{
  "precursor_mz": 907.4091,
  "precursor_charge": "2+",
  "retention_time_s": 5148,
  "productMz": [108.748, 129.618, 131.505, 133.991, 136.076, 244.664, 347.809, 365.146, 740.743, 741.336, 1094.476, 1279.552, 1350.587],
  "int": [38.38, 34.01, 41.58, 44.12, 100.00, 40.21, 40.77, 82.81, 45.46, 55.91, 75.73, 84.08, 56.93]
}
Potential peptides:
1. NSYVAGQYDDAASYQR[Label:13C(6)]	90%
Mods: a heavy SILAC label on R16
Formula: C71[13C]6H110N22O29
Monoisotopic mass: 1812.8010 Da
Mass error: +1.4 ppm
Bonds covered: 4 of 15
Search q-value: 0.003
Protein match: Glucose-6-phosphate 1-dehydrogenase (G6PD, P11413)
Residues: 105-120
Taxon: Homo sapiens
Residues the ladder does not order: N1-Y3, G6-Q7, Y8-R16
Peak annotations: imm Y 136.076 | b3 365.146 | y9 1094.476 | y11 1279.552 | y12 1350.587

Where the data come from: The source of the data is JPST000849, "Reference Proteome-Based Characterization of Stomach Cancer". The sample analysed here came from Homo sapiens. Conditions of this sample: strain: SNU-5; material: cells; health: stomach cancer; fraction: fraction 7. Protease used: trypsin. Instrument: Q Exactive; fragmentation: HCD.